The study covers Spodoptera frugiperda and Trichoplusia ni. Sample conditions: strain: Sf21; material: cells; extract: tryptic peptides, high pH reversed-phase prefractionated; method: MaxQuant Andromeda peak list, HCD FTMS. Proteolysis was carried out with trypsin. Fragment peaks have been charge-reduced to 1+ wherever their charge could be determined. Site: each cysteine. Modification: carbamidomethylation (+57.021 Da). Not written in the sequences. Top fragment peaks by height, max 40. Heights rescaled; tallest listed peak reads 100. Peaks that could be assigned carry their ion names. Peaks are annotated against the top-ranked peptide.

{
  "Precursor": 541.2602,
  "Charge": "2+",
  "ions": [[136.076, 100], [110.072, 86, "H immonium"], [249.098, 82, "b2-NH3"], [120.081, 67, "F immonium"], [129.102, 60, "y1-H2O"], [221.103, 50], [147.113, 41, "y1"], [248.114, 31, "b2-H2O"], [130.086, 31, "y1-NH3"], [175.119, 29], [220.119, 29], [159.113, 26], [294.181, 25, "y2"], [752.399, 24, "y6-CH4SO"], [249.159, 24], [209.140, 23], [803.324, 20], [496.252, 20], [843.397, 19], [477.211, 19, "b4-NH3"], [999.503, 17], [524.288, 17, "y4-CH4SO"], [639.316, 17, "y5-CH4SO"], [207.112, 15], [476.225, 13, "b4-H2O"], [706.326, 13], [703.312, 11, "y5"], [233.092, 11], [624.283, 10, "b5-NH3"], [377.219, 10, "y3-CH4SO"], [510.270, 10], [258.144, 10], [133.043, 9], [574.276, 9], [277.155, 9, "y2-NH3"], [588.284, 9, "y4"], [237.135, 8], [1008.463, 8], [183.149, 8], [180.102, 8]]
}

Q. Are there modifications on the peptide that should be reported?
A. Yes, as follows: oxidation on M6.

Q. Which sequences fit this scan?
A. QHIDFM(ox)FK
Match confidence: 99%

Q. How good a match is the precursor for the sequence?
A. With a calculated m/z of 541.2604, the error comes to -0.4 ppm.

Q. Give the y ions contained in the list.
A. y1, y2, y4 and y5.

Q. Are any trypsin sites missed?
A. Count: 0.